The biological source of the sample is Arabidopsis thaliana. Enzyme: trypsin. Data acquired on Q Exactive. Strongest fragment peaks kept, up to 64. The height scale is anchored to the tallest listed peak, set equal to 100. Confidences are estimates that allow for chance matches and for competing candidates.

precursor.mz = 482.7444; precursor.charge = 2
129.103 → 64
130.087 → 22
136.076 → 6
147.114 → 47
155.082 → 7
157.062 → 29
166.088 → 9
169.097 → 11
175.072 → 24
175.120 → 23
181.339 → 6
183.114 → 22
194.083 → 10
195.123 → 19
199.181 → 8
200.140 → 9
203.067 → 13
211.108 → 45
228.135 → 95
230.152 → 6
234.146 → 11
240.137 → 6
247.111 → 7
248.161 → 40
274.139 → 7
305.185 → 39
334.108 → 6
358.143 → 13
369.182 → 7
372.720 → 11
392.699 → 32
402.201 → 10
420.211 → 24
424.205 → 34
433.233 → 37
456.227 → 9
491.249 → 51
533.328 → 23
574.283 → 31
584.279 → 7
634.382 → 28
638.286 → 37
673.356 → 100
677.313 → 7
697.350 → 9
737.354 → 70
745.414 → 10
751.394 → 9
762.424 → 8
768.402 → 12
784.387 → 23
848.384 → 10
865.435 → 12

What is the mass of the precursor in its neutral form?
963.474 Da, from (m/z − 1.00728) × 2.

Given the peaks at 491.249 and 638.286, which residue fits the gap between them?
It works out to 147.037, which fits methionine (M) with oxidation (residue mass 147.035).

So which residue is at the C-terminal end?
K (lysine).

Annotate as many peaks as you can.
129.103: y1-H2O
130.087: y1-NH3
147.114: y1
200.140: a2
211.108: b2-NH3
228.135: b2
234.146: y2
247.111: int(VM(ox))
305.185: y3
334.108: int(M(ox)AD)
369.182: y7 2+
402.201: y4-H2O
420.211: y4
424.205: y8-H2O 2+
456.227: b4-H2O
491.249: y5
574.283: y6-CH4SO
638.286: y6
673.356: y7-CH4SO
737.354: y7
848.384: y8-NH3

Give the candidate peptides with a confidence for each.
VQVM(ox)ADASK
Est. probability: 99%

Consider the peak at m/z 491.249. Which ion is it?
The peak at m/z 491.249 belongs to y5, i.e. the last 5 residues (ADASK), charge 1+.